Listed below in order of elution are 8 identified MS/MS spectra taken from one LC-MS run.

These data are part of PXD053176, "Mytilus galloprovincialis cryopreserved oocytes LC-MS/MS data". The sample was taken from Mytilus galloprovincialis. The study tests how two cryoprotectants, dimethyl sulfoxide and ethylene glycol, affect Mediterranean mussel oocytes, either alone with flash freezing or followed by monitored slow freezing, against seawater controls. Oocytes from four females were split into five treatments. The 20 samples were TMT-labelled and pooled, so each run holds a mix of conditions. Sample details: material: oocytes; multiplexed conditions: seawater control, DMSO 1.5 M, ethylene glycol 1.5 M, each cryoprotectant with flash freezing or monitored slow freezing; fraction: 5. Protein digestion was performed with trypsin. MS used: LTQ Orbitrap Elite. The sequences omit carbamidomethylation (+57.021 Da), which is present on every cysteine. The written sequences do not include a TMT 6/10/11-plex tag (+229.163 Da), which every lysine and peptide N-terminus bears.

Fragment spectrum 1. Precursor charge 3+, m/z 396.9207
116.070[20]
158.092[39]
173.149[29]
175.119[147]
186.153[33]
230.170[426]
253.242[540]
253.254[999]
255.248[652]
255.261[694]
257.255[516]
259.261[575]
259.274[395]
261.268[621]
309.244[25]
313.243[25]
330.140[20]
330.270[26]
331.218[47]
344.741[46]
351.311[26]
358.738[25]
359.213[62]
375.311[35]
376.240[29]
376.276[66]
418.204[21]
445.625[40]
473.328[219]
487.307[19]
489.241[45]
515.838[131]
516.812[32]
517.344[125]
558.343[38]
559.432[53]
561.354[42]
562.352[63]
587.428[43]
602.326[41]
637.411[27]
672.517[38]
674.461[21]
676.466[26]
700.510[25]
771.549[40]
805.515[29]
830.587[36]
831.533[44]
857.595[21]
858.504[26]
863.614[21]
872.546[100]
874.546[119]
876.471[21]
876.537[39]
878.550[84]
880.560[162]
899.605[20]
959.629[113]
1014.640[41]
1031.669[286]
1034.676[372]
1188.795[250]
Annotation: intact tag 230.170 | y1 175.119 | a1 559.432 | y5 489.241 | b1 587.428 | b6 1014.640 | y6 602.326 | b3 771.549 | y1-17 158.092 | a2 672.517 | b2 700.510 | y4 418.204 | b5 899.605 | y3-17 330.140
Possible peptides:
1. KIAAGDR (0.90)
Precursor mass error: +0.9 ppm; Backbone bonds with an ion: 5 of 6; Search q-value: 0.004

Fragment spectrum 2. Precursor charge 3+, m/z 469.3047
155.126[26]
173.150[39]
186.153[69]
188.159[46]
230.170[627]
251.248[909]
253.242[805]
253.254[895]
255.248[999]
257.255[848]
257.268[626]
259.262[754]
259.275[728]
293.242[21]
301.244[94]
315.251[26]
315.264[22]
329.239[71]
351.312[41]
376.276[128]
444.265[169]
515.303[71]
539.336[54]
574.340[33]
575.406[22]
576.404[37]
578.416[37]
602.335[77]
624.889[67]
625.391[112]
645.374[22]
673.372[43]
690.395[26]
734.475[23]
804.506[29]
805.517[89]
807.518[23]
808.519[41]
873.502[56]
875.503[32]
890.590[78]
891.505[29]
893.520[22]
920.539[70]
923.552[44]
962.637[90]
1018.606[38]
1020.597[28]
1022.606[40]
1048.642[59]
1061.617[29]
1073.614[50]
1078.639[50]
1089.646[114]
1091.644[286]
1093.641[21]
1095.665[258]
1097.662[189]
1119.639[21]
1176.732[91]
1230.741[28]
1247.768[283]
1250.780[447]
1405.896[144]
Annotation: intact tag 230.170 | b2 444.265 | prec 1405.896 | y1 376.276 | a1 301.244 | y5 962.637 | b4 602.335 | b1 329.239 | b3 515.303 | y6^2 539.336 | b5 673.372 | a4 574.340 | a5 645.374
Possible peptides:
1. VDASAKK (0.90)
Precursor mass error: +1.0 ppm; Backbone bonds with an ion: 6 of 6; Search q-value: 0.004

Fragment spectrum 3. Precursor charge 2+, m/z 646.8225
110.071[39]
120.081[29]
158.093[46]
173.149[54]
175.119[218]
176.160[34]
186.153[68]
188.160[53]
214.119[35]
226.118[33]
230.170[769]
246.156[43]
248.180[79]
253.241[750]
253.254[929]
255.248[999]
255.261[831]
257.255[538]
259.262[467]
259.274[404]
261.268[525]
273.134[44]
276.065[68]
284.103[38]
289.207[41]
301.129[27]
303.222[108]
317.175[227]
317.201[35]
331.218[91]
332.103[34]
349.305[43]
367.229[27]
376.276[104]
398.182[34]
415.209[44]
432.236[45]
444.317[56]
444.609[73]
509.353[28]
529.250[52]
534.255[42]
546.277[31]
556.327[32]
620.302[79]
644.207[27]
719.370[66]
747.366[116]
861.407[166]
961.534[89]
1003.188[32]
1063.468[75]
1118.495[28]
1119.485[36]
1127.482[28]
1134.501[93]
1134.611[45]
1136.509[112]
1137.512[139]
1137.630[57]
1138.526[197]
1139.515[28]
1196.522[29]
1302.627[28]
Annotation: intact tag 230.170 | y1 175.119 | b6 861.407 | b5 747.366 | a5 719.370 | y4-17 529.250 | y1-17 158.093 | y3 432.236 | y3-17 415.209 | y2 246.156 | b3 534.255 | a1 289.207 | b1 317.201 | y4 546.277
Possible peptides:
1. SCGNVNWAR (0.90)
Precursor mass error: +0.8 ppm; Backbone bonds with an ion: 6 of 8; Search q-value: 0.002

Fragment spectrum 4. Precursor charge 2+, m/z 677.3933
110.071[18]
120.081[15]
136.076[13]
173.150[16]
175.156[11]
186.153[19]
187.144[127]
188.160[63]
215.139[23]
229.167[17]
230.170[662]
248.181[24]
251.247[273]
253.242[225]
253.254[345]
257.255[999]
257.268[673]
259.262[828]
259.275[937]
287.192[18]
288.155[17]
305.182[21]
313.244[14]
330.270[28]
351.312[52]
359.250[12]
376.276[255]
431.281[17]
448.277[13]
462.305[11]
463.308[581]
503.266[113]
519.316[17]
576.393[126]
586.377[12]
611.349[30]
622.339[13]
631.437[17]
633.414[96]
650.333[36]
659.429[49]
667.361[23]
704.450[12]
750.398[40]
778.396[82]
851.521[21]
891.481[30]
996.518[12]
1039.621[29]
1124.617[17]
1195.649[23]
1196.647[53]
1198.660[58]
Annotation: intact tag 230.170 | y2 463.308 | y1 376.276 | y3 576.393 | b3 503.266 | b5 778.396 | a5 750.398 | b4 650.333 | b6 891.481 | y5 851.521 | b1 287.192 | immonium F 120.081 | a4 622.339 | y4 704.450 | y1-17 359.250
Possible peptides:
1. GTDFQLSK (0.99)
Precursor mass error: +1.1 ppm; Backbone bonds with an ion: 6 of 7; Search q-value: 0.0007

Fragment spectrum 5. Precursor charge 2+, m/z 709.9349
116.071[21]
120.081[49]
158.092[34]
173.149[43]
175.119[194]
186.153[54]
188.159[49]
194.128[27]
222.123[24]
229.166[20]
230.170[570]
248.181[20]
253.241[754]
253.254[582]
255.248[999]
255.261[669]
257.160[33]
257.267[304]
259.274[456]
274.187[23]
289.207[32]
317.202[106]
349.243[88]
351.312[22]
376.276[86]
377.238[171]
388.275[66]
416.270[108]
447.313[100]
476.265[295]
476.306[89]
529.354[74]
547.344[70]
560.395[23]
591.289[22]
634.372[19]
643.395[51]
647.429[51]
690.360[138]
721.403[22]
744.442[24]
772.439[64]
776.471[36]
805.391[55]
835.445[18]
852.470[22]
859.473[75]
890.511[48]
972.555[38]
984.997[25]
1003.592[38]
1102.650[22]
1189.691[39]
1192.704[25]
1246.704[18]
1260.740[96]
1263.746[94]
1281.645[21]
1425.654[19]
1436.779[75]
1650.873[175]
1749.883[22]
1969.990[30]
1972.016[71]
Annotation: intact tag 230.170 | b2 416.270 | b1 317.202 | y2 447.313 | y1 376.276 | b6 859.473 | b3 529.354 | a2 388.275 | b5 772.439 | y4 647.429 | b4 643.395 | y6 890.511 | y7 1003.592 | b7 972.555 | y5 776.471 | a1 289.207 | a5 744.442 | y3 560.395
Possible peptides:
1. SVLNESIAK (0.90)
Precursor mass error: +0.4 ppm; Backbone bonds with an ion: 8 of 8; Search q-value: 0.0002

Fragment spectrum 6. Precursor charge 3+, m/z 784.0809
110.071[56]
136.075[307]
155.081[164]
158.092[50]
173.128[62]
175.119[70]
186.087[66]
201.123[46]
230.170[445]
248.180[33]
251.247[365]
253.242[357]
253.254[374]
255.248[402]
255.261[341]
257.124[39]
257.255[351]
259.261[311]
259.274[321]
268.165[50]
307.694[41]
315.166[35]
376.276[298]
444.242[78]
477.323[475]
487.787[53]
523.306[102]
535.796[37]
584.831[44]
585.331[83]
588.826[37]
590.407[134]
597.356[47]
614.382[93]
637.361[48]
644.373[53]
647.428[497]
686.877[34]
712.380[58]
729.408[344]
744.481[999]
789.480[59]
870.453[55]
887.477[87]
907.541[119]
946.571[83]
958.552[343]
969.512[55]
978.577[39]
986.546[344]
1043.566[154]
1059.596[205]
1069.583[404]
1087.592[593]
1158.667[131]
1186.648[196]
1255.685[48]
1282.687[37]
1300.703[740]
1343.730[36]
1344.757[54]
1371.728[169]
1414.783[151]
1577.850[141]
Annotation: intact tag 230.170 | b6^2 523.306 | y1 175.119 | b3 789.480 | y6 644.373 | b5^2 487.787 | y1-17 158.092 | b7^2 588.826
Possible peptides:
1. SKDNAAMVQMGDALAVDR (0.90)
Precursor mass error: +0.9 ppm; Backbone bonds with an ion: 6 of 17; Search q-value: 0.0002
Apparently also in the isolation window: RLDDTGVTVNAAYPGITK (3+, m/z 783.78): y1 376.276 | y2 477.323 | y3 590.407 | b3 614.382 | y4 647.428 | b4 729.408 | y5 744.481 | b6 887.477 | y6 907.541 | y7 978.577 | b7 986.546 | b8 1087.592 | b10 1300.703

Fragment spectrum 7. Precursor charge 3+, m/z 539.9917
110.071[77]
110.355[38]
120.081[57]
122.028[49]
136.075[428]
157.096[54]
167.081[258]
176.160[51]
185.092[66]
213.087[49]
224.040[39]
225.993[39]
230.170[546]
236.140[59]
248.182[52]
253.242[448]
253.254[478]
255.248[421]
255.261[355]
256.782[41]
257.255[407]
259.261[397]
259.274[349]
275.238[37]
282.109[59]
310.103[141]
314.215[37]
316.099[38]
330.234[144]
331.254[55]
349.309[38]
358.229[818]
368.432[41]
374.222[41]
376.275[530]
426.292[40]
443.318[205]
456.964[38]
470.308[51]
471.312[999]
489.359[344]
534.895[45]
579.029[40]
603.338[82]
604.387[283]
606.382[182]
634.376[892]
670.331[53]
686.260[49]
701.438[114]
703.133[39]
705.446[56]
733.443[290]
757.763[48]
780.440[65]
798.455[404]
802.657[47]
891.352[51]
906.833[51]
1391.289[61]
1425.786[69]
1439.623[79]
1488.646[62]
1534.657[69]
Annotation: b2 471.312 | b3 634.376 | b1 358.229 | intact tag 230.170 | y1 376.275 | immonium Y 136.075 | y2 489.359 | b4 733.443 | y3 604.387 | internal PS-18 167.081 | a2 443.318 | a3 606.382 | a1 330.234 | y4 701.438 | internal PS 185.092 | a4 705.446 | internal PS-28 157.096 | internal PD 213.087
Possible peptides:
1. QIYVPSPDIK (0.99)
Precursor mass error: -0.7 ppm; Backbone bonds with an ion: 8 of 9; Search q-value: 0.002

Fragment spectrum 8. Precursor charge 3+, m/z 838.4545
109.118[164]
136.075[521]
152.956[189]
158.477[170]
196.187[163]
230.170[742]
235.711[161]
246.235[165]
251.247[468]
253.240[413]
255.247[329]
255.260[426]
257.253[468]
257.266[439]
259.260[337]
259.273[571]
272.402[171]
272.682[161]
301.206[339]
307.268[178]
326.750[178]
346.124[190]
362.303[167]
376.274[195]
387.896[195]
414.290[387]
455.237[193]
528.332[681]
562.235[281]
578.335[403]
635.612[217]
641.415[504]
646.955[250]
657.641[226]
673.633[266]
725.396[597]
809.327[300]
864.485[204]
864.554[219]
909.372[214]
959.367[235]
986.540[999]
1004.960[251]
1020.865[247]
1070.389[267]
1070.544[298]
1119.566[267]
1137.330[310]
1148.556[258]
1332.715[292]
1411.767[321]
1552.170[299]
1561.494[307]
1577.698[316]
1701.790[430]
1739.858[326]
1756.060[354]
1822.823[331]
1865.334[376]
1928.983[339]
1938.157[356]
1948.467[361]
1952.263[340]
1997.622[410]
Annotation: b7 986.540 | intact tag 230.170 | b3 528.332 | y4 725.396 | immonium Y 136.075 | b4 641.415 | y3 578.335 | b2 414.290 | b1 301.206 | y1 376.274 | internal TED 346.124
Possible peptides:
1. ALNITEDLGQIDYIFSDK (0.90)
Precursor mass error: -2.0 ppm; Backbone bonds with an ion: 8 of 17; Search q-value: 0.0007